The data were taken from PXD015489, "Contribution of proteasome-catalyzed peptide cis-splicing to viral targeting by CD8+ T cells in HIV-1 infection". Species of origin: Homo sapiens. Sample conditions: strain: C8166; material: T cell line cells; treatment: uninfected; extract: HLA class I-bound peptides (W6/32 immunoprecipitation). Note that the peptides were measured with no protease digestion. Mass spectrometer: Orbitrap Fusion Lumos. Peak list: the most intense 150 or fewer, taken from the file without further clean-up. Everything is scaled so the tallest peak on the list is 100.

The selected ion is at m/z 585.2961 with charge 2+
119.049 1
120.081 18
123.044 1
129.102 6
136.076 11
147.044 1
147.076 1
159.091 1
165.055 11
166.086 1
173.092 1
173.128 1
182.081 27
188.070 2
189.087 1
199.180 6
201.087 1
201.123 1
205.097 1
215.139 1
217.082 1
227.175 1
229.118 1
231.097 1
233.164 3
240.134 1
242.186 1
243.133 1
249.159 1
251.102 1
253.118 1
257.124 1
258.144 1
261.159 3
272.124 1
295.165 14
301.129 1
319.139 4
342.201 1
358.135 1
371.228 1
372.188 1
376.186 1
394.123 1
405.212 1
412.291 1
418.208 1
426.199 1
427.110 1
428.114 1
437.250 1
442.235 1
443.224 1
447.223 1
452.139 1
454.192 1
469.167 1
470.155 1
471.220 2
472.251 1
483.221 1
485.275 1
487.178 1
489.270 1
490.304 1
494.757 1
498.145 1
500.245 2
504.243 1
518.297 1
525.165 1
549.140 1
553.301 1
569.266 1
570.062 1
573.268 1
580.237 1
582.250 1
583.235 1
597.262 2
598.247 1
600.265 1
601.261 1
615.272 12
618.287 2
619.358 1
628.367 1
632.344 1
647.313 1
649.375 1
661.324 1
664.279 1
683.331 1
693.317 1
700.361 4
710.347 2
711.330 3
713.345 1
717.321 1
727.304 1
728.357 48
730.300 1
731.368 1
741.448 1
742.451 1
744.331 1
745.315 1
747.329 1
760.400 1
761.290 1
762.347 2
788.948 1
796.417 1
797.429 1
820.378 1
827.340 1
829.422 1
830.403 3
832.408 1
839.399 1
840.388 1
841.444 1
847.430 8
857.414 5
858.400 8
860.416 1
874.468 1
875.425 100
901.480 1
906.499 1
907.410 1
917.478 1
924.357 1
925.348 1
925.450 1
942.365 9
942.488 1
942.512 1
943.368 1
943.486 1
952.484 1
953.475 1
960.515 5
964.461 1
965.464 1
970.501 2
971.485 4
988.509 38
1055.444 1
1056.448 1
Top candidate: KENGADIFLY
Estimated probability: 99%
Mods: none
Calculated mass: 1168.5764 Da
Error: +1.0 ppm
Explained intensity: 75%
Bond coverage: 7 of 9
Protein match: Dual E2 ubiquitin-conjugating enzyme/E3 ubiquitin-protein ligase BIRC6 (BIRC6, Q9NR09)
Measured neutral mass: 1168.578 Da
Order not shown by the fragments: K1-E2, G4-A5
Peak annotations: 120.081 [immonium F], 136.076 [immonium Y], 182.081 [y1], 201.123 [int DI-CO], 229.118 [int DI], 233.164 [int IF-CO], 240.134 [b2-H2O], 258.144 [b2], 261.159 [int IF], 295.165 [y2], 358.135 [int NGAD], 372.188 [b3], 376.186 [int DIF], 442.235 [y3], 447.223 [int ADIF], 472.251 [a5], 483.221 [b5-NH3], 489.270 [int DIFL], 494.757 [b9 2+], 500.245 [b5], 597.262 [b6-H2O], 598.247 [b6-NH3], 615.272 [b6], 700.361 [a7], 710.347 [b7-H2O], 711.330 [b7-NH3], 728.357 [b7], 847.430 [a8], 857.414 [b8-H2O], 858.400 [b8-NH3], 875.425 [b8], 960.515 [a9], 970.501 [b9-H2O], 971.485 [b9-NH3], 988.509 [b9]